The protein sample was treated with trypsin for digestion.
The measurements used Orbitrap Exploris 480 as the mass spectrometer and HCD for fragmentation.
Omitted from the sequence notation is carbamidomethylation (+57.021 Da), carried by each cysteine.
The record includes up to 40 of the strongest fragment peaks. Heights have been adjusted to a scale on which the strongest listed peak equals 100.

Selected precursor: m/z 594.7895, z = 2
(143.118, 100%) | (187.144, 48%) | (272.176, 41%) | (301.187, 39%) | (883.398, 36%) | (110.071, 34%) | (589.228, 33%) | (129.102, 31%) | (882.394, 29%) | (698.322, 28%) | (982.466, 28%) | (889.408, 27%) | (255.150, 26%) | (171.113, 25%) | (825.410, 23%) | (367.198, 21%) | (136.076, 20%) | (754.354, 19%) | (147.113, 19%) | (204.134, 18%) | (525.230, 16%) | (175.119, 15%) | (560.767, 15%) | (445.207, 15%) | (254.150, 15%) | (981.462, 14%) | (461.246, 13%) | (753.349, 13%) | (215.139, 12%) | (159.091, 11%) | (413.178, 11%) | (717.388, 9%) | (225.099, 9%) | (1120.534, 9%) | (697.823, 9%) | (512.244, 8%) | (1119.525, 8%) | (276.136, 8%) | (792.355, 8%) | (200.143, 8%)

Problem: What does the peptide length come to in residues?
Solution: The peptide is 10 residues long.

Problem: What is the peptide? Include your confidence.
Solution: WLPTM[Oxidation]QDPGK, probability 0.99

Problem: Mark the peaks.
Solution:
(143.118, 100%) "?" | (187.144, 48%) "?" | (272.176, 41%) "a_2" | (301.187, 39%) "y_3" | (883.398, 36%) "?" | (110.071, 34%) "?" | (589.228, 33%) "internal PTM[Oxidation]QD" | (129.102, 31%) "y_1-H2O" | (882.394, 29%) "?" | (698.322, 28%) "?" | (982.466, 28%) "?" | (889.408, 27%) "y_8" | (255.150, 26%) "?" | (171.113, 25%) "?" | (825.410, 23%) "y_8-CH4SO" | (367.198, 21%) "?" | (136.076, 20%) "?" | (754.354, 19%) "?" | (147.113, 19%) "y_1" | (204.134, 18%) "y_2" | (525.230, 16%) "?" | (175.119, 15%) "?" | (560.767, 15%) "?" | (445.207, 15%) "y_8++" | (254.150, 15%) "?" | (981.462, 14%) "?" | (461.246, 13%) "?" | (753.349, 13%) "?" | (215.139, 12%) "?" | (159.091, 11%) "immonium W" | (413.178, 11%) "?" | (717.388, 9%) "?" | (225.099, 9%) "?" | (1120.534, 9%) "?" | (697.823, 9%) "?" | (512.244, 8%) "?" | (1119.525, 8%) "?" | (276.136, 8%) "?" | (792.355, 8%) "y_7" | (200.143, 8%) "?"
Likely interfering peptide: GITISTSHVEYETANR, 3+, precursor 593.30. Ions: b_2 171.113, y_1 175.119, y_4 461.246, y_6 753.349, y_7 882.394, y_8 981.462